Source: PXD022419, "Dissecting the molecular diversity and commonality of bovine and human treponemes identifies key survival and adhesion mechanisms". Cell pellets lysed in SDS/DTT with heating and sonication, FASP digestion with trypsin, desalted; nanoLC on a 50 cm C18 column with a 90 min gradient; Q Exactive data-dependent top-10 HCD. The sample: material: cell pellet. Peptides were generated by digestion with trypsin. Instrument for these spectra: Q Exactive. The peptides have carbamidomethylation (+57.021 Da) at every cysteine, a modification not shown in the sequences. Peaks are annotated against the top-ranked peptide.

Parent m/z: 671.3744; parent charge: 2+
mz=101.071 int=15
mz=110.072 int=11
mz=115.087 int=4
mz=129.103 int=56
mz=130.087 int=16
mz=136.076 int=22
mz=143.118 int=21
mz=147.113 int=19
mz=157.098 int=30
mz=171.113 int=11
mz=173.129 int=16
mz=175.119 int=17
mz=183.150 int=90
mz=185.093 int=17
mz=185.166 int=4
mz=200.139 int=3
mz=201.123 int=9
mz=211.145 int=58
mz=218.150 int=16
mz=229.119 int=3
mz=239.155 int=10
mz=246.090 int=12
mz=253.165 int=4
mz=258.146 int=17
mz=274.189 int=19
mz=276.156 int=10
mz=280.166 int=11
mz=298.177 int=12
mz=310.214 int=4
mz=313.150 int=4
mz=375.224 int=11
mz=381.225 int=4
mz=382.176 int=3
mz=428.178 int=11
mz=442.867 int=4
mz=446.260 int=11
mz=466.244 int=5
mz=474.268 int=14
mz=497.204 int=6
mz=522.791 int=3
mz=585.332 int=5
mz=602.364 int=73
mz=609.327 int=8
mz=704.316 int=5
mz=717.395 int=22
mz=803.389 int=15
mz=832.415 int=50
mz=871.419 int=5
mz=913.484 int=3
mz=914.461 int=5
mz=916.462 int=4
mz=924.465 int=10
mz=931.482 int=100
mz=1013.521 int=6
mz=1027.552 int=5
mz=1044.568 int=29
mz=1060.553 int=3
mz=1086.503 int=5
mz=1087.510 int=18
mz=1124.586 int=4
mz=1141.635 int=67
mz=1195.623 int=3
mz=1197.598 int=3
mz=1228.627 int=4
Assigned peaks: 147.11: y1 | 218.15: y2 | 602.36: y5 | 717.40: y6 | 832.42: y7 | 931.48: y8 | 466.24: y8++ | 1044.57: y9 | 522.79: y9++ | 1141.64: y10 | 201.12: b2 | 298.18: b3 | 1124.59: b10 | 1195.62: b11 | 129.10: y1-H2O | 130.09: y1-NH3 | 200.14: y2-H2O | 585.33: y5-NH3 | 913.48: y8-H2O | 914.46: y8-NH3 | 1027.55: y9-NH3 | 280.17: b3-H2O | 173.13: a2 | 183.15: internal PL-CO | 185.09: internal SP | 211.15: internal PL | 229.12: internal DI | 310.21: internal PLV
Leading candidate: LSPLVDDIRDAK, 99%
PTMs: none; Formula: C58H100N16O20; Calculated mass: 1340.7300 Da; Precursor mass error: +3.2 ppm; Explained intensity: 66%; Bond coverage: 8 of 11; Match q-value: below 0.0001; Protein match: glycerophosphodiester phosphodiesterase (glpQ, A0AAE6IW36); Observed mass: 1340.734 Da; Order taken from the database: L1-S2, I8-D10
Probable co-eluting peptide: GVPSQDFYAVEK [z=2] - 157.10: b2 | 276.16: y2 | 375.22: y3 | 446.26: y4 | 609.33: y5 | 871.42: y7 | 1086.50: y9